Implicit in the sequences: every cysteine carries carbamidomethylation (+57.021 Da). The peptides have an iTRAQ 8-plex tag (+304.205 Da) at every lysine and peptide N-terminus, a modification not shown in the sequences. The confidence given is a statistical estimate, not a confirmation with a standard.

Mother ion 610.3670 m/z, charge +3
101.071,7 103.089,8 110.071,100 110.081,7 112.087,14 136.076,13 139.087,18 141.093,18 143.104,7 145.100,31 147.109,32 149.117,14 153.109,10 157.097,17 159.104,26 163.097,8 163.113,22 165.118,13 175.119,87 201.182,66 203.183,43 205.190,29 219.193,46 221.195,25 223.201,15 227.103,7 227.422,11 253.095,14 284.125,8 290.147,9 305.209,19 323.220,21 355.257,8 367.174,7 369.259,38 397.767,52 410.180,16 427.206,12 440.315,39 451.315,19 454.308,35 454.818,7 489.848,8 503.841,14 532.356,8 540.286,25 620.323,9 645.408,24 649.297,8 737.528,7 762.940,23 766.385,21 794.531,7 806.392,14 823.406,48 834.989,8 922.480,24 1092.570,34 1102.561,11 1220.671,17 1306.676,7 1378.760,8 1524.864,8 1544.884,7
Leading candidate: KGLVGPELHDR
Confidence in the match: secure
Mods: only the fixed ones | Share of listed intensity explained: 47% | Cleavages seen: 9 of 10 | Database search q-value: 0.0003 | Measured neutral mass: 1828.079 Da | Residues whose order the peaks leave open: P6-E7
Identified fragments: 175.119 is y1, 290.147 is y2, 427.206 is y3, 540.286 is y4, 766.385 is y6, 823.406 is y7, 922.480 is y8, 1092.570 is y10, 369.259 is b1²⁺, 794.531 is b2, 397.767 is b2²⁺, 454.308 is b3²⁺, 503.841 is b4²⁺, 532.356 is b5²⁺, 645.408 is b7²⁺, 410.180 is y3-NH3, 806.392 is y7-NH3, 157.097 is VG internal, 227.103 is PE internal, 284.125 is GPE internal, 110.071 is Imm-H, 112.087 is Imm-R-NH3, 305.209 is whole tag

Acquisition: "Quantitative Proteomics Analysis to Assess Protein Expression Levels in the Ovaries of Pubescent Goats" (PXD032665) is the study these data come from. Material from Capra hircus was analysed. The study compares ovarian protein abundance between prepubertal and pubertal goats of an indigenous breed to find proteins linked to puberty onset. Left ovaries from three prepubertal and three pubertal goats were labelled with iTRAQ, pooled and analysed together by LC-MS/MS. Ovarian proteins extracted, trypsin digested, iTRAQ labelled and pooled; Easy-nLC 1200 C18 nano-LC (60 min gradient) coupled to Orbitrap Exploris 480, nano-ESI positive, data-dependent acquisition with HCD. The protease here was trypsin.